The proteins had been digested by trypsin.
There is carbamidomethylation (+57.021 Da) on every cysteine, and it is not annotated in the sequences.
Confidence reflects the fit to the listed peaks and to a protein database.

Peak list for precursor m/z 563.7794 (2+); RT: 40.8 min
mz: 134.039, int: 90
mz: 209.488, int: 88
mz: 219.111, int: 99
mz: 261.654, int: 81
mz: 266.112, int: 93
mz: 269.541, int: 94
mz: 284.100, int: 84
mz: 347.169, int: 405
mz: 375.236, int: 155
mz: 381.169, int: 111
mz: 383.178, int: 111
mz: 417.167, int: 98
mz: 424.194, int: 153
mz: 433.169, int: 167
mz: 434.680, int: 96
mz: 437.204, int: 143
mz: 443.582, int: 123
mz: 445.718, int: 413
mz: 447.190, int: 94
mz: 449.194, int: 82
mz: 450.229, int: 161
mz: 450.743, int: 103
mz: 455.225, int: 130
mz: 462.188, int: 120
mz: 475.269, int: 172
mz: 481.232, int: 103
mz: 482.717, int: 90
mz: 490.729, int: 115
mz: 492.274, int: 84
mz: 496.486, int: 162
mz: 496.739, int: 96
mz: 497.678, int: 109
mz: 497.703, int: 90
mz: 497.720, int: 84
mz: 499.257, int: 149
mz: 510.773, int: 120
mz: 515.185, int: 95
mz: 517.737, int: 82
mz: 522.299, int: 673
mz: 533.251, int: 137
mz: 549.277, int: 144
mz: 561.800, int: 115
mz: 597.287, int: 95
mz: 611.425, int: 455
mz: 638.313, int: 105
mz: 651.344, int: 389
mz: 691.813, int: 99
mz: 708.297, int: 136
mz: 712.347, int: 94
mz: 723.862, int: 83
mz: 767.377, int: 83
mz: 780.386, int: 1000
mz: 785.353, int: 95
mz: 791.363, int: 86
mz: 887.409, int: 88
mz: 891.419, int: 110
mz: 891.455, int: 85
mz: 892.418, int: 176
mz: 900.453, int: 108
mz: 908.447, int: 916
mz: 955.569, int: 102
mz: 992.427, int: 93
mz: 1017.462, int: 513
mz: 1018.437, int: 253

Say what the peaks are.
y3	375.236
y4	522.299
y4^2	261.654
y5	651.344
y6	780.386
y7	908.447
b2	219.111
b3	347.169
y7-NH3	891.419
y7-H2O^2	445.718

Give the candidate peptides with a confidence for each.
1. AFQEEFTVR (99%)